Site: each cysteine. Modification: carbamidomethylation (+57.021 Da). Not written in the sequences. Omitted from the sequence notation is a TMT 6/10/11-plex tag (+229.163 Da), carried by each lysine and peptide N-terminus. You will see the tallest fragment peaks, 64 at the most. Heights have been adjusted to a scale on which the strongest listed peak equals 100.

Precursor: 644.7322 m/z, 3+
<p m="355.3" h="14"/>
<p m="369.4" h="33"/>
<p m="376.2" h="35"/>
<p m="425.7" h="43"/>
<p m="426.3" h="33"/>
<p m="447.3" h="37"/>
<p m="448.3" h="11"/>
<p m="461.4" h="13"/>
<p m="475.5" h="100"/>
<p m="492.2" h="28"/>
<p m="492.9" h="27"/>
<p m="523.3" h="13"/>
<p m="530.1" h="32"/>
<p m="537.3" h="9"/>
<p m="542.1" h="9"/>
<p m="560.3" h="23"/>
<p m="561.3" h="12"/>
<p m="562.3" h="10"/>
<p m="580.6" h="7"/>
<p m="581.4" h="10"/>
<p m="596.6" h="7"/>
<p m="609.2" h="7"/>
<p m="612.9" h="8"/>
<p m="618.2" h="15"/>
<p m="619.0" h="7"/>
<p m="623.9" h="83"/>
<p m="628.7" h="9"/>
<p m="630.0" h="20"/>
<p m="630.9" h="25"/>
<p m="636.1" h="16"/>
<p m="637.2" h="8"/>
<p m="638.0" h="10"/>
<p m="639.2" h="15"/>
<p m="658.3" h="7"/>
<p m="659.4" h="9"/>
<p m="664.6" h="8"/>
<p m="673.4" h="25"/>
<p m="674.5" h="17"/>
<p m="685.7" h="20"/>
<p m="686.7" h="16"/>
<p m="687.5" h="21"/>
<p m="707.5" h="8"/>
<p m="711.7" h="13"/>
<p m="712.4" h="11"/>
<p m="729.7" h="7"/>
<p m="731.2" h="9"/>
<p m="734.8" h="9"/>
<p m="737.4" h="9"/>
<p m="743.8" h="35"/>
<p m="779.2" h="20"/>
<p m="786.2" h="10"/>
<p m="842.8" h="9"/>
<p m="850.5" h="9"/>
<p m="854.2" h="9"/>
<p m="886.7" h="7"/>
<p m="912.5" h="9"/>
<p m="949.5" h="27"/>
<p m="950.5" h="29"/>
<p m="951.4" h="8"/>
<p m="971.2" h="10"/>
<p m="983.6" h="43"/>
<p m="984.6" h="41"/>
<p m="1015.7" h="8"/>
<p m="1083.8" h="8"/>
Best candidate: CLPHIVPNVLLAK
Estimated confidence: secure, 99%
Modified residues: only the fixed ones
Chemical formula: C84[13C]8H156N20[15N]2O20S
Calculated mass: 1931.1796 Da
Mass error: -2.5 ppm
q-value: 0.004
Organism: Homo sapiens
Order not fixed by the main ion series: C1-H4
Explained peaks: y1 = 376.2, y2 = 447.3, y3 = 560.3, y4 = 673.4, y6 = 886.7, y7 = 983.6, y7++ = 492.2, y8++ = 542.1, b4 = 737.4, b4++ = 369.4, b5 = 850.5, b5++ = 425.7, b6 = 949.5, b6++ = 475.5, b8++ = 580.6, b11++ = 743.8, b12++ = 779.2, y2 M+1 = 448.3

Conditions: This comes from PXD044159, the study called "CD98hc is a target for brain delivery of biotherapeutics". Derived from Homo sapiens. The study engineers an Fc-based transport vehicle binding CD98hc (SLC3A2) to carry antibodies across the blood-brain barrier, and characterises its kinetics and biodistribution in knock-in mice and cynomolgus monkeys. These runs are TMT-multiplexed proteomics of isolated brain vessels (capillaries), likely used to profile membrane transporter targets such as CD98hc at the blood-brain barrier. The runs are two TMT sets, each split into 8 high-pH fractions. The proteins were cleaved with trypsin. The peptide ions were fragmented by CID; the mass spectrometer was Orbitrap Fusion. MS2 resolution: low (0.5 m/z tolerance).